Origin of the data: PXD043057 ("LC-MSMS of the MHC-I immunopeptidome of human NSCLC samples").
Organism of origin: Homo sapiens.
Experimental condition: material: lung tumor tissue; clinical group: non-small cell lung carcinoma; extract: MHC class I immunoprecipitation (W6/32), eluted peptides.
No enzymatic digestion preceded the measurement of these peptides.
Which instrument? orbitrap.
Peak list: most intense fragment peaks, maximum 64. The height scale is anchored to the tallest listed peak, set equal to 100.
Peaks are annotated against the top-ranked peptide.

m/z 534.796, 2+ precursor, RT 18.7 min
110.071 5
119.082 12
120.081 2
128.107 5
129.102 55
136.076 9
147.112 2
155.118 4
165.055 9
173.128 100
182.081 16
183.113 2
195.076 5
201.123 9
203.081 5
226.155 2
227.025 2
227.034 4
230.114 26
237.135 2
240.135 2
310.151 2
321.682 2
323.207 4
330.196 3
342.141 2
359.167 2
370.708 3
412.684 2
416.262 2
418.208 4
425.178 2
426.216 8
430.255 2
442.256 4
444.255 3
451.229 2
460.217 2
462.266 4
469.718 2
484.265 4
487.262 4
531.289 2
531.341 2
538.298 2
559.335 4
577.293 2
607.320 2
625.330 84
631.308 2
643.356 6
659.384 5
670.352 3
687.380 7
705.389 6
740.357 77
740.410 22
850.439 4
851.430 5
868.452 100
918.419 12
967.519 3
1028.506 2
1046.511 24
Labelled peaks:
mz,ion
110.07,imm. H
136.08,imm. Y
182.08,y1
230.11,b2
370.71,y6++
418.21,y3
444.26,b8++
643.36,y5
740.41,y6
Call: TQVPPKHVY
Probability correct: 90%
Bonds covered: 5 of 8
Source protein: BTB/POZ domain-containing protein KCTD17 (KCTD17, Q8N5Z5)
Residues: 129-137
Measured neutral mass: 1067.577 Da
Probable second peptide in the scan: TVKDSRTVY (2+, m/z 534.79): b2 201.12, y4 538.30, y5 625.33, b6 687.38, y6 740.36, y7 868.45, y8 967.52